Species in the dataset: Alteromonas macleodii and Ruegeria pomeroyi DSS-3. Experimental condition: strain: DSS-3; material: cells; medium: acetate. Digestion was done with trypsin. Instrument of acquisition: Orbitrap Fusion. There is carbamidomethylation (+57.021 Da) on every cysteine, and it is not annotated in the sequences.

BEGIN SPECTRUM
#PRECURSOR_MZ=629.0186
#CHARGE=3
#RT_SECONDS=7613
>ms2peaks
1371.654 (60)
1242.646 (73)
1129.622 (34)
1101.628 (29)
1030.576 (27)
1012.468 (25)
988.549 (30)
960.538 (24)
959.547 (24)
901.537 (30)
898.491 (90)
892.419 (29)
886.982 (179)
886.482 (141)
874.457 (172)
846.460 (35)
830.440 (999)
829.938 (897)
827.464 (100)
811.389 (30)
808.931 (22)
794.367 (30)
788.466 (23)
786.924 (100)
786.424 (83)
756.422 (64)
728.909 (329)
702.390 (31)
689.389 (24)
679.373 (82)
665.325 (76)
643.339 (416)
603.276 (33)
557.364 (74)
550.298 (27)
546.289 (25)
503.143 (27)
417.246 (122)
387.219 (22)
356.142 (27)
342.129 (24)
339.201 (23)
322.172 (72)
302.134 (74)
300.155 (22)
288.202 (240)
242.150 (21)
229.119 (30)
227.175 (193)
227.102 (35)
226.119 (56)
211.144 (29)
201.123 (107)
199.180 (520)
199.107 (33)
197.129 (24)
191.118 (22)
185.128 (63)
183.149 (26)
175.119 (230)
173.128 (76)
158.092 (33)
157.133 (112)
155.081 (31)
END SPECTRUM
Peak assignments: no ion series assigned
Putative peptide: no peptide assigned
Precursor neutral mass: 1884.034 Da